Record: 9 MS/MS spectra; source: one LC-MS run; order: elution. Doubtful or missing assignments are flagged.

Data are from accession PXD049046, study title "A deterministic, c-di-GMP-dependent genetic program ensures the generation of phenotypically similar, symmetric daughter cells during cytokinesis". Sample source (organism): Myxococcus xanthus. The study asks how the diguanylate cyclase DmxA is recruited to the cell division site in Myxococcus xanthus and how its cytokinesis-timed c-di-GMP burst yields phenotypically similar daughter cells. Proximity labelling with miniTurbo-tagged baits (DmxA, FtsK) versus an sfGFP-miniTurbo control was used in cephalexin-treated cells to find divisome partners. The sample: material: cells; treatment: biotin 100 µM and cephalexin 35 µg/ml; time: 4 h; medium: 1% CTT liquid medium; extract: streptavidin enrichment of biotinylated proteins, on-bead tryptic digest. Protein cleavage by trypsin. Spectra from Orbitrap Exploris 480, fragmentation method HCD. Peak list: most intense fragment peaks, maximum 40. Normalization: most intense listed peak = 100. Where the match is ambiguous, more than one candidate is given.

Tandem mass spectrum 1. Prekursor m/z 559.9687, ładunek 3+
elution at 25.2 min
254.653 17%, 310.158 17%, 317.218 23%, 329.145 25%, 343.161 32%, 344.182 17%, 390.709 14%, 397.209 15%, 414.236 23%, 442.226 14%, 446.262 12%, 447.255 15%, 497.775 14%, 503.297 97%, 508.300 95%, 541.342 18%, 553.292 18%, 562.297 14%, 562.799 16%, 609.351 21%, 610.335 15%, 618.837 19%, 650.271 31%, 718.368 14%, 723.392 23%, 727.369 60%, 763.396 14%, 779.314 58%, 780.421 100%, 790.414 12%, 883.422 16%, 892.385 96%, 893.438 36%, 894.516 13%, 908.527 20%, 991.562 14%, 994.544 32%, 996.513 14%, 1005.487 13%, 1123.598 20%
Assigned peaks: 508.300 is y4 | 254.653 is y4^2 | 609.351 is y5 | 723.392 is y6 | 780.421 is y7 | 390.709 is y7^2 | 447.255 is y8^2 | 994.544 is y9 | 497.775 is y9^2 | 1123.598 is y10 | 562.297 is y10^2 | 618.837 is y11^2 | 329.145 is b3 | 442.226 is b4 | 763.396 is y7-NH3 | 553.292 is y10-H2O^2 | 610.335 is y11-NH3^2 | 414.236 is a4 | 343.161 is N[+0.9840]NI internal | 344.182 is LET internal | 562.799 is y10^2 13C
Assignment: VN[+0.9840]NILETIGNTPHVR 70% or VNN[+0.9840]ILETIGNTPHVR 30%
The peaks do not settle the modification site.

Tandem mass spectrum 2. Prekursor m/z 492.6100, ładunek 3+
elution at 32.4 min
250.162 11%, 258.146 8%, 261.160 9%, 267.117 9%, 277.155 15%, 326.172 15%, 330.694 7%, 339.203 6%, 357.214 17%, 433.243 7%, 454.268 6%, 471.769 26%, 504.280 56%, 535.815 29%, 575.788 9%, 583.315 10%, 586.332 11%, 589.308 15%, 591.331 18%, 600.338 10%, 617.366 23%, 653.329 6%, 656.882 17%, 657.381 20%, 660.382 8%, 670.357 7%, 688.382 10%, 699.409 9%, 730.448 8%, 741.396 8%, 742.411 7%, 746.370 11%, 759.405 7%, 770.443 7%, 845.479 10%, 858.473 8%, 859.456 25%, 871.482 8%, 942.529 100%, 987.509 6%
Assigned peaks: 504.280 is y5 | 617.366 is y6 | 730.448 is y7 | 845.479 is y8 | 942.529 is y9 | 535.815 is y10^2 | 600.338 is y11^2 | 656.882 is y12^2 | 277.155 is b2 | 746.370 is b6 | 859.456 is b7 | 591.331 is y11-H2O^2 | 258.146 is EK internal | 326.172 is PDL internal | 454.268 is KPDL internal | 657.381 is y12^2 13C
Assignment: YLEKPDLLVLAMA 75% or none of these 25%

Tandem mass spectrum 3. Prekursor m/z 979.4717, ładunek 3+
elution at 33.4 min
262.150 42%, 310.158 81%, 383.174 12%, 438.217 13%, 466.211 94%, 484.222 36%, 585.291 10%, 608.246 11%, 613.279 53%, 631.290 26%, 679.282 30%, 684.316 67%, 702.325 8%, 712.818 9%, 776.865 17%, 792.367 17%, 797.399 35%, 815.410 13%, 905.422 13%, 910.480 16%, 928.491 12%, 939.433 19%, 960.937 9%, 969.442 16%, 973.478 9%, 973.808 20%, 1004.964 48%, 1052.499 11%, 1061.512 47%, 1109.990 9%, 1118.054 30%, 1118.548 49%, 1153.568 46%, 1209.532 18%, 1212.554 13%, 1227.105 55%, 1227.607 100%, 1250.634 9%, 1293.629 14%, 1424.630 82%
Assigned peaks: 262.150 is y2 | 608.246 is y5 | 679.282 is y6 | 792.367 is y7 | 939.433 is y8 | 1212.554 is y10 | 1424.630 is y12 | 712.818 is y12^2 | 776.865 is y13^2 | 905.422 is y15^2 | 969.442 is y16^2 | 1004.964 is y17^2 | 1061.512 is y18^2 | 1118.054 is y19^2 | 1153.568 is y20^2 | 1227.105 is y21^2 | 484.222 is b2 | 631.290 is b3 | 702.325 is b4 | 815.410 is b5 | 928.491 is b6 | 960.937 is y16-NH3^2 | 466.211 is b2-H2O | 613.279 is b3-H2O | 684.316 is b4-H2O | 797.399 is b5-H2O | 910.480 is b6-H2O | 973.478 is prec-H2O^3 | 973.808 is prec-NH3^3 | 1118.548 is y19^2 13C | 1227.607 is y21^2 13C
Assignment: EK[+226.0776]FALLAQEQKPDC[+57.0215]LFIAC[+57.0215]ADSR 90%
Modifications: biotinylation on K2, carbamidomethylation on C14 and carbamidomethylation on C19 | Precursor error: -3.3 ppm | Protein match: carbonic anhydrase (HNV28_09095, A0A7Y4IFU9)

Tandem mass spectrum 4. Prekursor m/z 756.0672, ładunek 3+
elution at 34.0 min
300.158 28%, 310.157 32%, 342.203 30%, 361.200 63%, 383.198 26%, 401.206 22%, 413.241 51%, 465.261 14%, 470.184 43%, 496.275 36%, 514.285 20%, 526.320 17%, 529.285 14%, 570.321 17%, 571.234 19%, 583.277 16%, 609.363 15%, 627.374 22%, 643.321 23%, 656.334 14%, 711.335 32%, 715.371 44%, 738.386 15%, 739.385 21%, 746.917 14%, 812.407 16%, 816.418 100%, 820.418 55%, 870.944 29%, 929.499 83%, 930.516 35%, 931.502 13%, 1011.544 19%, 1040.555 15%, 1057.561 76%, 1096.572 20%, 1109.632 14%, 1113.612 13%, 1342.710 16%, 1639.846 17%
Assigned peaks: 361.200 is y2 | 715.371 is y3 | 816.418 is y4 | 929.499 is y5 | 465.261 is y5^2 | 1057.561 is y6 | 529.285 is y6^2 | 1342.710 is y9 | 1639.846 is y12 | 820.418 is y12^2 | 870.944 is y13^2 | 342.203 is b3 | 413.241 is b4 | 526.320 is b5 | 627.374 is b6 | 609.363 is b6-H2O | 300.158 is IDA internal | 401.206 is DALT internal | 583.277 is PAEGDI internal
Assignment: IIDALTPAEGDIQLTK[+226.0776]WR 90%
Modifications: biotinylation on K16 | Precursor error: -1.3 ppm | Protein match: isochorismatase (HNV28_00775, A0A7Y4ID15)

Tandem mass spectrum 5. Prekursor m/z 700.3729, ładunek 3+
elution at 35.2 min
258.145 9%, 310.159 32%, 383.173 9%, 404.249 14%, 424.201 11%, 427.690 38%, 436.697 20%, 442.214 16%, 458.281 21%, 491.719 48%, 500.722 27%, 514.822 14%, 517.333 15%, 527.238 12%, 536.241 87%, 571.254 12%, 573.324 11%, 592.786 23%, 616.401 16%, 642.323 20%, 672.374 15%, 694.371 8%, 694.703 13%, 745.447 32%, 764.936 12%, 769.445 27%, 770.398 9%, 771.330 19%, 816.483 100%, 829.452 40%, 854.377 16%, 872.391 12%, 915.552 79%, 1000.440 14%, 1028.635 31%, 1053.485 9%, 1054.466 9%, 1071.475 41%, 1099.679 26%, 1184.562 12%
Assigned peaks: no assignments
Assignment: none found

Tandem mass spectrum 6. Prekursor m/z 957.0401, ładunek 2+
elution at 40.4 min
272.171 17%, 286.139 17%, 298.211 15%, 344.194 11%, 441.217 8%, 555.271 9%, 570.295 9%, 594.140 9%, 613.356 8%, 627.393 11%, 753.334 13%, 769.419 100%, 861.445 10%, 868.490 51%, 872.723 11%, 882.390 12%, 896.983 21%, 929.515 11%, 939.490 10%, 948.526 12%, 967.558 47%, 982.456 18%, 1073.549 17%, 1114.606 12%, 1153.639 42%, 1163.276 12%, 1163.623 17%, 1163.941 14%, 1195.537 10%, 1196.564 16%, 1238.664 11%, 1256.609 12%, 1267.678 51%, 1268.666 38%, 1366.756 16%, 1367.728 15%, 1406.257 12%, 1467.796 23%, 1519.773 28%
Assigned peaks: 272.171 is y2 | 769.419 is y7 | 868.490 is y8 | 967.558 is y9 | 1153.639 is y10 | 1267.678 is y11 | 1366.756 is y12 | 1467.796 is y13 | 298.211 is b3 | 627.393 is b6-H2O
Assignment: ALLFTVNWVVPESALPR picked at isotope +1 99%
Modifications: none

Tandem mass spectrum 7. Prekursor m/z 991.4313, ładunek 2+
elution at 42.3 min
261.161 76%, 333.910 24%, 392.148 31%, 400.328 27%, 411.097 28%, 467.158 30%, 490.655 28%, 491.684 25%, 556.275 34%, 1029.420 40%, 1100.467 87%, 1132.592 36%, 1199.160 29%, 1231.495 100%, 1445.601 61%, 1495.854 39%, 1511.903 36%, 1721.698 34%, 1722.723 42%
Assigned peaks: 556.275 is y4 | 1029.420 is y8 | 1100.467 is y9 | 1231.495 is y10 | 1445.601 is y12 | 1721.698 is y14 | 261.161 is b2 | 392.148 is FED internal
Assignment: IFFEDVMAQDDDFFDK 90%
Modifications: none | Precursor error: +1.5 ppm | Protein match: Aldehyde dehydrogenase family protein (MXAN_5040, Q1D2C8) | Peptide ends: one end was not made by the enzyme

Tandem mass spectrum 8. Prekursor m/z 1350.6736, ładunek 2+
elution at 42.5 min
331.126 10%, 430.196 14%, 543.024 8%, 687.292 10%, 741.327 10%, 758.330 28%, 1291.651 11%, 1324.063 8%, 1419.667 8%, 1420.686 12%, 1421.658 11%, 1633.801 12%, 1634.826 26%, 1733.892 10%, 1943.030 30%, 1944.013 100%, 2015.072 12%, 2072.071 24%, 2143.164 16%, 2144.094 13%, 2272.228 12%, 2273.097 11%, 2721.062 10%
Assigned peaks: 1419.667 is y10 | 1633.801 is y12 | 1943.030 is y15 | 331.126 is b4 | 430.196 is b5 | 687.292 is b8 | 758.330 is b9
Assignment: SGDAVEAGAPLVTLEAMK[+226.0776]METVVR 30% or none of these 70%

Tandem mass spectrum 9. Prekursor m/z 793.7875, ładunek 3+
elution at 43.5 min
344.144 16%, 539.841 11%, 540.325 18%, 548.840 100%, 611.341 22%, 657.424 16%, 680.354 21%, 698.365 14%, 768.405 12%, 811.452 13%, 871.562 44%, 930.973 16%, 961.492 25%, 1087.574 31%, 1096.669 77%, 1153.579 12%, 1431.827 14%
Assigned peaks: 657.424 is y6 | 871.562 is y8 | 1096.669 is y10 | 548.840 is y10^2 | 611.341 is b6 | 698.365 is b7 | 811.452 is b8 | 1087.574 is b10 | 539.841 is y10-H2O^2 | 540.325 is y10-NH3^2 | 680.354 is b7-H2O
Assignment: PLSELASIFEPVPQTLVNVVVK 90%
Modifications: none | Precursor error: -2.3 ppm | Protein match: Phosphoglucosamine mutase (glmM, Q1D498)